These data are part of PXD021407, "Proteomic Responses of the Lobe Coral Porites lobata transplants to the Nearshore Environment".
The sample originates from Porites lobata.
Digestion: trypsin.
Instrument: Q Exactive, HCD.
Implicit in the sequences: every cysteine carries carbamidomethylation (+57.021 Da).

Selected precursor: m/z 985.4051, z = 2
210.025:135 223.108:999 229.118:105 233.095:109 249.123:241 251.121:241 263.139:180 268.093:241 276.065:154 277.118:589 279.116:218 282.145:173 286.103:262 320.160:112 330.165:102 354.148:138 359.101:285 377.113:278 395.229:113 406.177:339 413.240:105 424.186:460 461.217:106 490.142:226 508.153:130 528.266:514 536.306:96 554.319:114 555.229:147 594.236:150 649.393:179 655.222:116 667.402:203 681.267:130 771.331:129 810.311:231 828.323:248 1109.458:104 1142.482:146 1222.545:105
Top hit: EFFM(ox)GAEPTTIDCTMFG (prob. 90%)
Mods: oxidation on M4; Formula: C86H124N18O29S3; Mass error: +0.6 ppm; Share of listed intensity explained: 69%; Cleavages seen: 5 of 16; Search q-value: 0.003; Source protein: Failed axon connections protein (PLOB_00025530, A0ABN8NQE3); Residues: 244-260
What each peak is:
210.025 135 unknown
223.108 999 y2
229.118 105 internal-ID
233.095 109 internal-TM
249.123 241 a2
251.121 241 internal-MF-CO
263.139 180 unknown
268.093 241 unknown
276.065 154 internal-DC
277.118 589 b2
279.116 218 internal-MF
282.145 173 unknown
286.103 262 unknown
320.160 112 unknown
330.165 102 internal-TID
354.148 138 y3
359.101 285 internal-DCT-H2O
377.113 278 internal-DCT
395.229 113 unknown
406.177 339 b3-H2O
413.240 105 internal-PTTI
424.186 460 b3
461.217 106 unknown
490.142 226 unknown
508.153 130 internal-DCTM
528.266 514 internal-PTTID
536.306 96 unknown
554.319 114 unknown
555.229 147 unknown
594.236 150 unknown
649.393 179 unknown
655.222 116 unknown
667.402 203 unknown
681.267 130 b6-H2O
771.331 129 unknown
810.311 231 b7-H2O
828.323 248 b7
1109.458 104 b10-H2O
1142.482 146 y10
1222.545 105 b11-H2O